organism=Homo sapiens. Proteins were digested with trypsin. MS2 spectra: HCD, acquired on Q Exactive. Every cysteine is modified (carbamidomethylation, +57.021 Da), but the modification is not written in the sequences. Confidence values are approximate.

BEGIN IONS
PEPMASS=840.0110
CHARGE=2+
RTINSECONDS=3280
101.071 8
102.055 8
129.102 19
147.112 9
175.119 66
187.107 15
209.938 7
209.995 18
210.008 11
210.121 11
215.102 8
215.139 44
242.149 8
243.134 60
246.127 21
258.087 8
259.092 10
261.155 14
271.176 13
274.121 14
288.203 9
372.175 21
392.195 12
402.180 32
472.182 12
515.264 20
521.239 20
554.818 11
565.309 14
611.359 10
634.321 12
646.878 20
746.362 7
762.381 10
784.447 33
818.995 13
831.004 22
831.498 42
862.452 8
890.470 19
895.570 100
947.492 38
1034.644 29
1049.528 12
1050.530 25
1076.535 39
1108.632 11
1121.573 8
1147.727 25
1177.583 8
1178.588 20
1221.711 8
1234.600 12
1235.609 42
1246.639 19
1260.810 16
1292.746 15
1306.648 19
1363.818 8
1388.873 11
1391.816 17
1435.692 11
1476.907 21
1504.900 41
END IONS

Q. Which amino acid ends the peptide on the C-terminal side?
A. That is arginine (R).

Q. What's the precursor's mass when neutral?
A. That works out to 1678.007 Da: (m/z − 1.00728) × 2.

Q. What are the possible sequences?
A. CLQLLRPGGILAVLR, probability 99%

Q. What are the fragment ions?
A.
mz,ion
101.07,imm Q
175.12,y1
242.15,int LQ
246.13,a2
271.18,y2-NH3
274.12,b2
288.20,y2
402.18,b3
515.26,b4
554.82,b10²⁺
611.36,b11²⁺
646.88,b12²⁺
784.45,b6
831.00,parent-H2O²⁺
831.50,parent-NH3²⁺
895.57,y9
1034.64,y10-NH3
1108.63,b10
1147.73,y11-NH3
1221.71,b11
1260.81,y12-NH3
1292.75,b12
1363.82,a13
1388.87,y13-NH3
1391.82,b13
1476.91,a14
1504.90,b14
Likely also present: LEEAGGATSVQIEMNK, charge 2, m/z 838.91; its peaks: y1 147.11, b2 243.13, y2 261.16, b3 372.18, y3 392.20, y4 521.24, y5 634.32, y6 762.38, y9 1049.53, y11 1177.58, y12 1234.60